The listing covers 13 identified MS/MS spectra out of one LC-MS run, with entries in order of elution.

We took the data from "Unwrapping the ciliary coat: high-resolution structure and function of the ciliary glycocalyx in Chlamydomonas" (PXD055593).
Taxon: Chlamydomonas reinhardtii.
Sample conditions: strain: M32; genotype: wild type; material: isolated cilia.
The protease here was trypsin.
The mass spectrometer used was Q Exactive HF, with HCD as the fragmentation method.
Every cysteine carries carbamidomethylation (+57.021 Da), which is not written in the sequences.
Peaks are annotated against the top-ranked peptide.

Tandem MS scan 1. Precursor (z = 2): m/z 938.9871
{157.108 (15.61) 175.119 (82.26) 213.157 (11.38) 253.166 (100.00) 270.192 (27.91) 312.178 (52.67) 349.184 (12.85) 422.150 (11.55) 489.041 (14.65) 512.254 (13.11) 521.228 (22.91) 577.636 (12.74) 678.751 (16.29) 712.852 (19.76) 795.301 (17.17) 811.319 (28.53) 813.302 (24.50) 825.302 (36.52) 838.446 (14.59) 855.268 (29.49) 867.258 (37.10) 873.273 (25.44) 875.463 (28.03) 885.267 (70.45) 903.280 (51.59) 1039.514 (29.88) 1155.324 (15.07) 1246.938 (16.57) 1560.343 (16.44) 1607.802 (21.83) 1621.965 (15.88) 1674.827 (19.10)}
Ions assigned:
| m/z | ion |
|---|---|
| 253.166 | b2-NH3+ |
| 175.119 | y1+ |
| 312.178 | y2+ |
| 1039.514 | b11+ |
| 270.192 | b2+ |
| 157.108 | y1-H2O+ |
| 838.446 | y7+ |
| 512.254 | y4+ |
Rank 1: LRPSPGASGTDVVQAEHR
Certainty: fairly confident
Modifications: none | Mass error: +2.4 ppm | Explained intensity: 37% | Order not fixed by the main ion series: L1-R2, P3-D11, V12-Q14, A15-E16

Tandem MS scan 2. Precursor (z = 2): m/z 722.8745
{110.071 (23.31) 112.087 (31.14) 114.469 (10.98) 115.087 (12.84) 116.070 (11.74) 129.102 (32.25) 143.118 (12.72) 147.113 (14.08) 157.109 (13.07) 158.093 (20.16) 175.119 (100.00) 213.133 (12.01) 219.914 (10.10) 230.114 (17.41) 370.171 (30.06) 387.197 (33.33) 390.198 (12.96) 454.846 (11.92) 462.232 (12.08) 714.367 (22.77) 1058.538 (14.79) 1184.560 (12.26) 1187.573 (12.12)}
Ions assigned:
| m/z | ion |
|---|---|
| 175.119 | y1+ |
| 387.197 | b3+ |
| 112.087 | imm. R-NH3 |
| 370.171 | b3-NH3+ |
| 714.367 | p-NH3++ |
| 158.093 | y1-NH3+ |
| 1058.538 | b10+ |
| 157.109 | y1-H2O+ |
| 1187.573 | y11+ |
Rank 1: RTESVVGLSEPDR
Certainty: fairly confident
Modifications: none | Mass error: +1.9 ppm | Explained intensity: 57% | Order not fixed by the main ion series: R1-T2, S4-E10, P11-D12

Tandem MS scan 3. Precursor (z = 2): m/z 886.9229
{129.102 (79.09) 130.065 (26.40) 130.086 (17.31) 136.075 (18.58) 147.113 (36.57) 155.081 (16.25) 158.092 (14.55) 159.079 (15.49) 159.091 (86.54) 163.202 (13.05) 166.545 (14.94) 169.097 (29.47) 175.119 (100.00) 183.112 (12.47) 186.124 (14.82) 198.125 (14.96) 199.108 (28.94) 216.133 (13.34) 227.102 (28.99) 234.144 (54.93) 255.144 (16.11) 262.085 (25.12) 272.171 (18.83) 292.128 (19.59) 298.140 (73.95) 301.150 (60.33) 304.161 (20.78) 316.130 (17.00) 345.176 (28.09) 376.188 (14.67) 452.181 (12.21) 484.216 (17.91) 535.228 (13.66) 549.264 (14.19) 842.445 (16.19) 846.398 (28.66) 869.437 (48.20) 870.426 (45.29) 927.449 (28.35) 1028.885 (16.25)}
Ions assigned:
| m/z | ion |
|---|---|
| 159.091 | imm. W |
| 129.102 | y1-H2O+ |
| 298.140 | internal-PEA |
| 301.150 | b3+ |
| 234.144 | y2+ |
| 147.113 | y1+ |
| 169.097 | b2-NH3+ |
| 846.398 | y7+ |
| 927.449 | b9+ |
| 345.176 | y3-H2O+ |
| 484.216 | internal-PAEW |
| 130.086 | y1-NH3+ |
| 186.124 | b2+ |
| 549.264 | y4+ |
| 216.133 | y2-H2O+ |
Rank 1: KGDPEASELPAEWESK
Certainty: fairly confident
Modifications: none | Mass error: +2.7 ppm | Explained intensity: 50% | Order not fixed by the main ion series: K1-G2, P4-L9, P10-E12, W13-E14

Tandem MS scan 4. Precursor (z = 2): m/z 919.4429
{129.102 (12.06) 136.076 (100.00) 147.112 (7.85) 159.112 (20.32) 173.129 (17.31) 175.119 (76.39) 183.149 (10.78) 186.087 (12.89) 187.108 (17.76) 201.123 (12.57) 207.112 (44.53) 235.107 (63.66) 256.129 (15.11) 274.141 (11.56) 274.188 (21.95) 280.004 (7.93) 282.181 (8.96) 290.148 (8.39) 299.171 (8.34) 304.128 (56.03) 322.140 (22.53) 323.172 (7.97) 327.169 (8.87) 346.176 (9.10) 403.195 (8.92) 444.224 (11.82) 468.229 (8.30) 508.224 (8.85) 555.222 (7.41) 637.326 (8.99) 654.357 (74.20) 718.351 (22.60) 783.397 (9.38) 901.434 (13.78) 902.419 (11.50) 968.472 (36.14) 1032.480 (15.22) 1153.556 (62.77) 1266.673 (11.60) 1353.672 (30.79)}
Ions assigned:
| m/z | ion |
|---|---|
| 136.076 | imm. Y |
| 175.119 | y1+ |
| 654.357 | y6-CH4SO+ |
| 235.107 | b2+ |
| 1153.556 | y11-CH4SO+ |
| 304.128 | b3-H2O+ |
| 207.112 | a2+ |
| 1353.672 | y13-CH4SO+ |
| 718.351 | y6+ |
| 322.140 | b3+ |
| 159.112 | internal-SV-CO |
| 187.108 | internal-SV |
| 173.129 | internal-SL-CO |
| 1032.480 | y9+ |
| 256.129 | internal-SVS-H2O |
| 186.087 | internal-GQ |
| 201.123 | internal-SL |
| 444.224 | y4-CH4SO+ |
| 274.141 | internal-SVS |
| 783.397 | y7-CH4SO+ |
| 282.181 | internal-PIA |
| 403.195 | b4-H2O+ |
| 508.224 | y4+ |
| 290.148 | y2+ |
| 299.171 | internal-LGQ |
Rank 1: YASVSLGQGQEPIAM[Oxidation]DR
Certainty: fairly confident
Modifications: oxidation on M15 | Mass error: +2.0 ppm | Explained intensity: 80% | Order not fixed by the main ion series: Y1-A2, V4-Q8, G9-E11, P12-I13, A14-M15

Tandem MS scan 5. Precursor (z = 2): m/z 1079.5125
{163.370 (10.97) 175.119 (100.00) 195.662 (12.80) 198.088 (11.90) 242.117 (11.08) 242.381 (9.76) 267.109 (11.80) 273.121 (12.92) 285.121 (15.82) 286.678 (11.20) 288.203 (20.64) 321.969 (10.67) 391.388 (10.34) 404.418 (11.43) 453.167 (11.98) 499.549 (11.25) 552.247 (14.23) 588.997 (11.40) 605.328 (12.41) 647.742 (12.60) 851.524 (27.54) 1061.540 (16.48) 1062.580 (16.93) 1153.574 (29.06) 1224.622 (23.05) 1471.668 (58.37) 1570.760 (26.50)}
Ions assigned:
| m/z | ion |
|---|---|
| 175.119 | y1+ |
| 1471.668 | y14+ |
| 1153.574 | y11+ |
| 1570.760 | y15+ |
| 1224.622 | y12+ |
| 273.121 | y2-NH3+ |
| 605.328 | y5+ |
Rank 1: VDGGTSAVSCAGATGVYLTTDR
Certainty: fairly confident
Modifications: only the fixed ones | Mass error: +4.5 ppm | Explained intensity: 49% | Order not fixed by the main ion series: V1-A7, S9-C10, G12-Y17, L18-D21

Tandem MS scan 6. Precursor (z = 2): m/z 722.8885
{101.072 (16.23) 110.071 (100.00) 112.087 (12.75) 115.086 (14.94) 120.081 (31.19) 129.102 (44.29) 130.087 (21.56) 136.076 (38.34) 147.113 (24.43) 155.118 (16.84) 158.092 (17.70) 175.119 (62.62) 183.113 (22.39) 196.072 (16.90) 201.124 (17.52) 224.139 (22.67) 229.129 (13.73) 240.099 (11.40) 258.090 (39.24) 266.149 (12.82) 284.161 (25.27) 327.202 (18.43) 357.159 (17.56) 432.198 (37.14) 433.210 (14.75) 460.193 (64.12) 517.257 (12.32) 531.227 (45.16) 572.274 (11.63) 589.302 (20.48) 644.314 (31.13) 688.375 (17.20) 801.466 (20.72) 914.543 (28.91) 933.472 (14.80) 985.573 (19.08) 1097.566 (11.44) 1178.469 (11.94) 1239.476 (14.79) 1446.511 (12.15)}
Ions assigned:
| m/z | ion |
|---|---|
| 110.071 | imm. H |
| 460.193 | b5+ |
| 175.119 | y1+ |
| 531.227 | b6+ |
| 432.198 | a5+ |
| 644.314 | b7+ |
| 914.543 | y10+ |
| 801.466 | y9+ |
| 589.302 | y7+ |
| 985.573 | y11+ |
| 158.092 | y1-NH3+ |
| 688.375 | y8+ |
| 101.072 | imm. Q |
| 433.210 | y5+ |
| 112.087 | imm. R-NH3 |
| 572.274 | y7-NH3+ |
Rank 1: [Gln->pyro-Glu]-QPGGHALLVGVGGSGR
Certainty: fairly confident
Modifications: cyclisation to pyroglutamate on the N-terminus | Mass error: +2.9 ppm | Explained intensity: 52% | Order not fixed by the main ion series: Q1-H5, G10-V11, G12-G15

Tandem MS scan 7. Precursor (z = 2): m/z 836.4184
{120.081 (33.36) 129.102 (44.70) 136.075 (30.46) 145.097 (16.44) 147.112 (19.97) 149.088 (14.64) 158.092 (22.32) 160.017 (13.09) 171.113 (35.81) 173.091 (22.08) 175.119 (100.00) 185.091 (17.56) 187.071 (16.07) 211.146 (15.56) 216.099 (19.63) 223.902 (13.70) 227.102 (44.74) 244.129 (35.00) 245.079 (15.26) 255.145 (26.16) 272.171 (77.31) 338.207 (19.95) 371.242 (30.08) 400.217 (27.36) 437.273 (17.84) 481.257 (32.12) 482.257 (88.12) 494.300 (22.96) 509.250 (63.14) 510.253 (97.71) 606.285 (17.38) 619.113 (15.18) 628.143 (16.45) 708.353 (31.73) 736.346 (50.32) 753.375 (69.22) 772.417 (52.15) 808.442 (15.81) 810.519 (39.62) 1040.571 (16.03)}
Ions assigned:
| m/z | ion |
|---|---|
| 175.119 | y1+ |
| 272.171 | y2+ |
| 810.519 | y8+ |
| 371.242 | y3+ |
| 255.145 | y2-NH3+ |
| 158.092 | y1-NH3+ |
| 173.091 | b2+ |
| 145.097 | a2+ |
| 1040.571 | y10+ |
Rank 1: TANTDEDDGGLLVVPR
Certainty: fairly confident
Modifications: none | Mass error: +6.6 ppm | Explained intensity: 26% | Order not fixed by the main ion series: T1-A2, N3-E6, G9-V13

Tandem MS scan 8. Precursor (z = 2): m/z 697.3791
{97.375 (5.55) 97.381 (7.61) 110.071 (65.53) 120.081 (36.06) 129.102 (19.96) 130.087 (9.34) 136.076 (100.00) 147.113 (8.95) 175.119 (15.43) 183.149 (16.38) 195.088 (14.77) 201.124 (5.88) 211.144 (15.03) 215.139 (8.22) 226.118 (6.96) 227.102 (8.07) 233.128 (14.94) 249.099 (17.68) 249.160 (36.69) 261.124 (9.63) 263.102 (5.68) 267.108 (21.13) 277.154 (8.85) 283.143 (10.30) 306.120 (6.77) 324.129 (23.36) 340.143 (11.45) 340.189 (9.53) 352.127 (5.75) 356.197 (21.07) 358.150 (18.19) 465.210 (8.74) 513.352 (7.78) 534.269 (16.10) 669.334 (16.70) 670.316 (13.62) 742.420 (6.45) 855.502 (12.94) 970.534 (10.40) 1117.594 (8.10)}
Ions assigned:
| m/z | ion |
|---|---|
| 136.076 | imm. Y |
| 249.160 | a2+ |
| 120.081 | imm. F |
| 129.102 | y1-H2O+ |
| 855.502 | y7+ |
| 970.534 | y8+ |
| 130.087 | y1-NH3+ |
| 147.113 | y1+ |
| 277.154 | b2+ |
| 1117.594 | y9+ |
| 513.352 | y4+ |
| 742.420 | y6+ |
Rank 1: LYFDLNDRPLK
Certainty: confident
Modifications: none | Mass error: +2.5 ppm | Explained intensity: 40% | Order not fixed by the main ion series: L1-Y2, N6-D7, R8-L10

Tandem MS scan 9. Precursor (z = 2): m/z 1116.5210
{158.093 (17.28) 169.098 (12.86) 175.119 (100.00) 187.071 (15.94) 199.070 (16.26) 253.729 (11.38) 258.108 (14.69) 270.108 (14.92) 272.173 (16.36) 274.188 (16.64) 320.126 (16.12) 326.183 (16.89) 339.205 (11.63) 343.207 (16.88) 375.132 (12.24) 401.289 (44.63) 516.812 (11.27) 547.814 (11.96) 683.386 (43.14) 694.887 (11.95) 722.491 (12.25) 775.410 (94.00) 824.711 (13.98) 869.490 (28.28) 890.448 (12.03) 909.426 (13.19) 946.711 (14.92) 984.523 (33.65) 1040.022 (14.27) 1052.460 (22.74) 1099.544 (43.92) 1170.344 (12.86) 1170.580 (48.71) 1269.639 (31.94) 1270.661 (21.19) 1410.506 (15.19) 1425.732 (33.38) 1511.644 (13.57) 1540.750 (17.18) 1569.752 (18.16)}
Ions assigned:
| m/z | ion |
|---|---|
| 175.119 | y1+ |
| 1170.580 | y12+ |
| 1099.544 | y11+ |
| 683.386 | y7+ |
| 984.523 | y10+ |
| 1425.732 | y15+ |
| 1269.639 | y13+ |
| 869.490 | y9+ |
| 158.093 | y1-NH3+ |
| 1540.750 | y16+ |
| 326.183 | y3-NH3+ |
| 343.207 | y3+ |
| 199.070 | b2-H2O+ |
| 320.126 | internal-FDG |
| 187.071 | internal-GE |
| 270.108 | b3-H2O+ |
| 258.108 | internal-AGE |
| 169.098 | internal-PA |
Rank 1: DTAGEAFDGVVADDVSPGVSPAR
Certainty: fairly confident
Modifications: none | Mass error: -3.0 ppm | Explained intensity: 55% | Order not fixed by the main ion series: D1-F7, G9-V10, V15-S16, P17-S20, P21-A22

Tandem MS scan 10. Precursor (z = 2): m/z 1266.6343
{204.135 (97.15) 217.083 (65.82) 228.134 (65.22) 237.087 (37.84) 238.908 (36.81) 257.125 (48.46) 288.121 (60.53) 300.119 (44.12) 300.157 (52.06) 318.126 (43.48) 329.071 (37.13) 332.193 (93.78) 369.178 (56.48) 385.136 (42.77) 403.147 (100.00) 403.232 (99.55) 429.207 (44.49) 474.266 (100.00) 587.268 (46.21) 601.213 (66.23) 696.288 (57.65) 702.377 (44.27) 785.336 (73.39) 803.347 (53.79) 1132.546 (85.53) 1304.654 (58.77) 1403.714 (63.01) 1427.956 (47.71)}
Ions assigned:
| m/z | ion |
|---|---|
| 403.147 | internal-TGED |
| 474.266 | y6+ |
| 403.232 | y5+ |
| 204.135 | y2+ |
| 332.193 | y4+ |
| 1132.546 | y13+ |
| 785.336 | b8-H2O+ |
| 601.213 | b6-H2O+ |
| 217.083 | b2+ |
| 228.134 | internal-VQ |
| 1403.714 | y16+ |
| 288.121 | internal-ETG |
| 1304.654 | y15+ |
| 803.347 | b8+ |
| 300.157 | internal-DLA |
| 257.125 | internal-AGQ |
| 702.377 | y8+ |
| 300.119 | b3-H2O+ |
| 318.126 | b3+ |
Rank 1: SETGEDLAVVQVTAGQASSEVAAGAGK
Certainty: fairly confident
Modifications: none | Mass error: +7.5 ppm | Explained intensity: 76% | Order not fixed by the main ion series: S1-E2, G4-A8, V9-Q11, T13-A14, G15-S19, E20-V21, G24-A25, G26-K27

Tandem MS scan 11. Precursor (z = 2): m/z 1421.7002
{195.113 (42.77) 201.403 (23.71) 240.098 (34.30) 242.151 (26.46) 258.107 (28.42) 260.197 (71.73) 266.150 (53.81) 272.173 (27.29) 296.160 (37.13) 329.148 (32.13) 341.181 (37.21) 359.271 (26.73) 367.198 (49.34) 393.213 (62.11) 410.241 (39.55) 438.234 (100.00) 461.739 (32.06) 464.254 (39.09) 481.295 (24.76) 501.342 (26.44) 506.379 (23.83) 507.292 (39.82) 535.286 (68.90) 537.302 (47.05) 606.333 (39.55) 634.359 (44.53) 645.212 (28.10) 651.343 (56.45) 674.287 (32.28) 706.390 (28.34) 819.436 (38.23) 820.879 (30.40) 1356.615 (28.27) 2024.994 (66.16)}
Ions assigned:
| m/z | ion |
|---|---|
| 438.234 | internal-PPTAA |
| 260.197 | y2+ |
| 535.286 | b6+ |
| 393.213 | internal-PPPT |
| 266.150 | b3+ |
| 367.198 | internal-PPTA |
| 537.302 | internal-PPTAAV |
| 507.292 | a6+ |
| 606.333 | b7+ |
| 464.254 | b5+ |
| 819.436 | b9+ |
| 341.181 | internal-PTAA |
| 296.160 | internal-PPT |
| 329.148 | internal-AEQ |
| 359.271 | y3+ |
| 242.151 | internal-AAV |
| 501.342 | y5+ |
Rank 1: APPPTAAVNPDAFQDQYTAEQEAAVIK
Certainty: fairly confident
Modifications: none | Mass error: +1.3 ppm | Explained intensity: 57% | Order not fixed by the main ion series: A1-P3, P4-T5, V8-N9, P10-E22, I26-K27

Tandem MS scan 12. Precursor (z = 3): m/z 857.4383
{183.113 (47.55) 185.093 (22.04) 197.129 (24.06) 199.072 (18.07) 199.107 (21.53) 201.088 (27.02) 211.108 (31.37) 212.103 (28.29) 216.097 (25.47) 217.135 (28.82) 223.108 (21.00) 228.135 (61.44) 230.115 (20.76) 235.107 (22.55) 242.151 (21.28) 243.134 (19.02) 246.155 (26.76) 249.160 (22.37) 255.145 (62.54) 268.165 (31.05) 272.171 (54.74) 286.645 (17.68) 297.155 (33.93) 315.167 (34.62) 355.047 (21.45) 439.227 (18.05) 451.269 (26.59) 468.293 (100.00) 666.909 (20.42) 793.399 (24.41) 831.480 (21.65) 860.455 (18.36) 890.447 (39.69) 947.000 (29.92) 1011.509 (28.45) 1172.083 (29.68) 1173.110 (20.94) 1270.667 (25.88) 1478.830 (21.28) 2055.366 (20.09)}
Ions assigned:
| m/z | ion |
|---|---|
| 255.145 | y2-NH3+ |
| 228.135 | b2+ |
| 272.171 | y2+ |
| 890.447 | y15++ |
| 315.167 | b3+ |
| 297.155 | b3-H2O+ |
| 211.108 | b2-NH3+ |
| 268.165 | internal-GLP |
| 947.000 | y16++ |
| 1172.083 | y20++ |
| 1011.509 | y17++ |
| 1270.667 | y11-NH3+ |
| 831.480 | y7+ |
Rank 1: LNSYAELSELYGNREEIFGLPR
Certainty: fairly confident
Modifications: none | Mass error: +4.6 ppm | Explained intensity: 41% | Order not fixed by the main ion series: L1-N2, Y4-A5, S8-E15, E16-L20, P21-R22

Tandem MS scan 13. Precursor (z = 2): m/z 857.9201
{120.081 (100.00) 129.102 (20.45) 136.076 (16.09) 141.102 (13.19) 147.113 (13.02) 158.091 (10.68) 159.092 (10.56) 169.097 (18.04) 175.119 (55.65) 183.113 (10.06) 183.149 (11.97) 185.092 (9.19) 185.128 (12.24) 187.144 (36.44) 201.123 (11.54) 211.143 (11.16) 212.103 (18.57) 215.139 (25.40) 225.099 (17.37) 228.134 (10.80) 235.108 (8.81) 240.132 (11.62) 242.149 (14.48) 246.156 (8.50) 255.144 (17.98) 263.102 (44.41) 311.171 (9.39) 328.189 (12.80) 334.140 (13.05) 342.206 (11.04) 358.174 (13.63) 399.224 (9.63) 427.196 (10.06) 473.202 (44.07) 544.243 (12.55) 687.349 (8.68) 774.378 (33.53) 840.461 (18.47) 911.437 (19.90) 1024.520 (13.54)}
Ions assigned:
| m/z | ion |
|---|---|
| 120.081 | imm. F |
| 175.119 | y1+ |
| 263.102 | internal-FD |
| 473.202 | b4+ |
| 774.378 | y6+ |
| 911.437 | y7+ |
| 225.099 | internal-HS |
| 136.076 | imm. Y |
| 358.174 | b3+ |
| 1024.520 | y8+ |
| 334.140 | internal-FDA |
| 544.243 | b5+ |
| 158.091 | y1-NH3+ |
| 183.113 | a2+ |
| 235.108 | internal-SF |
| 687.349 | y5+ |
Rank 1: [Gln->pyro-Glu]-QVFDAFLHSFTTYR
Certainty: confident
Modifications: cyclisation to pyroglutamate on the N-terminus | Mass error: +6.1 ppm | Explained intensity: 55% | Order not fixed by the main ion series: Q1-F3, F10-Y13